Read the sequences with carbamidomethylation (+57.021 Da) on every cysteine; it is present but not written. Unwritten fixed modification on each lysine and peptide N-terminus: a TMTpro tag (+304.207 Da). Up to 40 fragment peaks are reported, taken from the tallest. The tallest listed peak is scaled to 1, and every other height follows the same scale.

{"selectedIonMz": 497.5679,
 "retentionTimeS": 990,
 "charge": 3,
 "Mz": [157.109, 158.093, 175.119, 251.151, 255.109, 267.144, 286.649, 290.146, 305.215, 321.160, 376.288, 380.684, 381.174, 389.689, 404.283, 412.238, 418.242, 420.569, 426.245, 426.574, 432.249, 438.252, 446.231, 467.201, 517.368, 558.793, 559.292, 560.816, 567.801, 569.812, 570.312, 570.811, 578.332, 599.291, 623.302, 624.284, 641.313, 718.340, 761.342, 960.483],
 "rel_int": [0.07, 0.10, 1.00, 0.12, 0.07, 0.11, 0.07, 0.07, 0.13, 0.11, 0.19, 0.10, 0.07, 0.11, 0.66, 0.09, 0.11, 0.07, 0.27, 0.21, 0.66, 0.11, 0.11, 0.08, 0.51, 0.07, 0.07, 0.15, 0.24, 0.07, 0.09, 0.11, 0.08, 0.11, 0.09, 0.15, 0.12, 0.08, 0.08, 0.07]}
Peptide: VLHS(ph)GS(ph)RDR
Certainty: 99%
Theoretical neutral mass: 1489.6764 Da | Mass error: +3.6 ppm | Cleavages seen: 4 of 8 | Protein's organism: Mus musculus | Neutral mass: 1489.682 Da
Assignments: 175.12 -> y1, 290.15 -> y2, 404.28 -> b1, 517.37 -> b2, 157.11 -> y1-H2O, 158.09 -> y1-NH3, 286.65 -> y5-H3PO4++, 376.29 -> a1, 305.22 -> whole tag

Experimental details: The sample is from Mus musculus. Sample details: run type: fraction series; material: leukemia cells from xenograft; health: CRLF2-rearranged Ph-like B-cell acute lymphoblastic leukemia; treatment: ruxolitinib in vivo; extract: TiO2 phosphopeptide enrichment; mixed channels: ruxolitinib 0, 3, 7, 28, 56 days in two xenograft models; fraction: 4. Cleavage enzyme: trypsin. Mass spectrometer: Q Exactive HF. Fragmentation method: HCD.